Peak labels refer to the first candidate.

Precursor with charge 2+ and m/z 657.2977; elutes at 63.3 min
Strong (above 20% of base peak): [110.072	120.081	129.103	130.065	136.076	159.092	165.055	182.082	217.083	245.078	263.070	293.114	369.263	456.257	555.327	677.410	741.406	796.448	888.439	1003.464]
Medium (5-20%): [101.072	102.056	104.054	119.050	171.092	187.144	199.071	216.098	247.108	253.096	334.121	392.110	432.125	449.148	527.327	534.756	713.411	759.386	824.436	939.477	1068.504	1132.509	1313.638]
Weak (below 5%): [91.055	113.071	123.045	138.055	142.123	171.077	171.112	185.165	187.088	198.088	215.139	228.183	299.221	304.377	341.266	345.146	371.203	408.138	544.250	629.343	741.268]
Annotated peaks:
immonium E	102.056
immonium M	104.054
immonium Y	136.076
immonium W	159.092
internal VA	171.112
y1	182.082
internal DE-CO	217.083
a2	228.183
internal DE	245.078
internal M[+15.9949]D	263.070
y2-H2O	293.114
a3	299.221
internal WM[+15.9949]	334.121
b6++	371.203
internal M[+15.9949]DE	392.110
y3-H2O	408.138
internal WM[+15.9949]D	449.148
b4	456.257
a5	527.327
b5	555.327
a6	713.411
b6	741.406
b7-CH4SO	824.436
b7	888.439
b8	1003.464
b9	1132.509
Candidates:
* RVAEVWM[+15.9949]DEY (high)
Molecular formula: C58H84N14O19S; Organism: Homo sapiens; Precursor neutral mass: 1312.581 Da

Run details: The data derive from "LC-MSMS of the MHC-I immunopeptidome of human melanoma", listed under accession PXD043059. Sampled organism(s): Homo sapiens. The sample: extract: MHC class I immunoprecipitated peptides. No digest: the peptides were measured without adding a protease. Data acquired on orbitrap.